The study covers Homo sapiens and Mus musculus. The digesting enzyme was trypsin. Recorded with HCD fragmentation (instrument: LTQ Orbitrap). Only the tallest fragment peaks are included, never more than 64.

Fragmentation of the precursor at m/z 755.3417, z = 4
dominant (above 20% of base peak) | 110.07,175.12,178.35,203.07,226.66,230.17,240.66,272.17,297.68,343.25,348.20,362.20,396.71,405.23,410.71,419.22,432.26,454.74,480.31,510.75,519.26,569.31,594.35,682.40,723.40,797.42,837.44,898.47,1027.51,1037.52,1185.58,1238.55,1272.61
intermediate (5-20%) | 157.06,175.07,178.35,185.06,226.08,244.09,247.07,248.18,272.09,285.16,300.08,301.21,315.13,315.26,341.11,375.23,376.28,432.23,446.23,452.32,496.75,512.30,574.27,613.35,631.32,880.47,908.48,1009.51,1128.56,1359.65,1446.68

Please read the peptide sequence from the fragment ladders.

Since the precursor at m/z 755.3417 has charge 4+, its neutral mass is 3017.338 Da.

y ladder (C-terminus first), start = water + proton (19.018):
y1 175.12: +156.10 = R
y3 375.23: +200.11 = a gap (could be L/I + S, or T + V, in either order)
y4 432.26: +57.03 = G
y5 569.31: +137.05 = H
y6 682.40: +113.09 = L/I
y7 797.42: +115.02 = D
y8 898.47: +101.05 = T
y9 1027.51: +129.04 = E
y10 1128.56: +101.05 = T
y11 1185.58: +57.02 = G
y12 1272.61: +87.03 = S
y13 1359.65: +87.04 = S
y14 1446.68: +87.03 = S
From the last y ion to the intact peptide (MH+): 1571.66 = an unassigned stretch

b series, N-terminal end first, starting from the mass of a proton (1.007):
b1 343.25: +342.24 = L/I with the terminal +229.16
b2 480.31: +137.06 = H
b3 594.35: +114.04 = N
b4 723.40: +129.05 = E
b5 837.44: +114.04 = N
b6 908.48: +71.04 = A
b7 1037.52: +129.04 = E

From b 1037.52, y 1446.68 and the neutral mass: 535.15 = an unassigned stretch

The steps fix [TMT6plex]-LHNENAE{535.15}SSSGTETDLHG{200.11}R, where a mass stands for residues that they leave open. Each L may be isoleucine.

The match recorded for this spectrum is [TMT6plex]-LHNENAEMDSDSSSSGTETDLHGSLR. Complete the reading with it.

The gap of 535.15 is MDSDS, calculated 535.158.
The gap of 200.11 is SL, calculated 200.116.
Whole peptide: calculated 3017.347 Da, measured 3017.338.

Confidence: confident
Fragment ions: {"110.07": "immonium H", "157.06": "internal-SS-H2O", "175.07": "internal-SS", "175.12": "y1", "185.06": "internal-DS-H2O", "203.07": "internal-DS", "226.08": "internal-NE-H2O", "230.17": "intact tag", "240.66": "b2²⁺", "244.09": "internal-NE", "247.07": "internal-MD", "285.16": "y5²⁺", "297.68": "b3²⁺", "315.13": "internal-ENA", "315.26": "a1", "343.25": "b1", "362.20": "b4²⁺", "375.23": "y3", "410.71": "b5-NH3²⁺", "419.22": "b5²⁺", "432.26": "y4", "446.23": "b6-NH3²⁺", "452.32": "a2", "454.74": "b6²⁺", "480.31": "b2", "510.75": "b7-NH3²⁺", "519.26": "b7²⁺", "569.31": "y5", "594.35": "b3", "682.40": "y6", "723.40": "b4", "797.42": "y7", "837.44": "b5", "898.47": "y8", "908.48": "b6", "1009.51": "y9-H2O", "1027.51": "y9", "1037.52": "b7", "1128.56": "y10", "1185.58": "y11", "1272.61": "y12", "1359.65": "y13", "1446.68": "y14"}